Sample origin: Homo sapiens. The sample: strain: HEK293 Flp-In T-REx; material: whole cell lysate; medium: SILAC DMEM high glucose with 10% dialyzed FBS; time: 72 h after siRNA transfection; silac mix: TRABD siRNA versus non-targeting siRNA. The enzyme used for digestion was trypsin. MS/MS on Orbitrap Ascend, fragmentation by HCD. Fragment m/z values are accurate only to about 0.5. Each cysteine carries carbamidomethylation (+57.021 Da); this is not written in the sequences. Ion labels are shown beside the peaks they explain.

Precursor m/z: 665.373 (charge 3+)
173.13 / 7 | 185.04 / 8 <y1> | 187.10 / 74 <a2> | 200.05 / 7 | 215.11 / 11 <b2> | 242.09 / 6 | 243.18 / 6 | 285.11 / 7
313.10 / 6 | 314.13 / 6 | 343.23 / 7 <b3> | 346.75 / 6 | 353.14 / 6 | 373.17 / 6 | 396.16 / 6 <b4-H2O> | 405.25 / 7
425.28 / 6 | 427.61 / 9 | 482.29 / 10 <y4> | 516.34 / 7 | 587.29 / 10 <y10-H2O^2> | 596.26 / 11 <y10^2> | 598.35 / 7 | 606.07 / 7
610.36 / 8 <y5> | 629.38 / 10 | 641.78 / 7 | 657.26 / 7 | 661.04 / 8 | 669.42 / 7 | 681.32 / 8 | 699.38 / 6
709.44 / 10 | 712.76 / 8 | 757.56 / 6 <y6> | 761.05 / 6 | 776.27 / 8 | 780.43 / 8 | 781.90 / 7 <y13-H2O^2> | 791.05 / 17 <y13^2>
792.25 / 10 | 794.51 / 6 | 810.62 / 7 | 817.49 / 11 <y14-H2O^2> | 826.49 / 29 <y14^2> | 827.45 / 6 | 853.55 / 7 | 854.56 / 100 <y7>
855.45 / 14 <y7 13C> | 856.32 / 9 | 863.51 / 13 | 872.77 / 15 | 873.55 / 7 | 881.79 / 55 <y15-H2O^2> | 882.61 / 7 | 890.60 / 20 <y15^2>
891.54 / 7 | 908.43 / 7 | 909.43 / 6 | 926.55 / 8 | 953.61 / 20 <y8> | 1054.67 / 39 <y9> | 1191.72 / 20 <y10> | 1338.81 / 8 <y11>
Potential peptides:
#1 TLQALEFHTVPFQLLAR[Label:13C(6)15N(4)]	99%
Formula: C87[13C]6H146N20[15N]4O24
Theoretical neutral mass: 1993.1025 Da
Backbone bonds with an ion: 12 of 16
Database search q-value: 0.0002
From protein: Galectin-3-binding protein (LGALS3BP, Q08380)
Protein positions: 377-393
Species: Homo sapiens
Order not shown by the fragments: T1-L2, L5-E6, L14-A16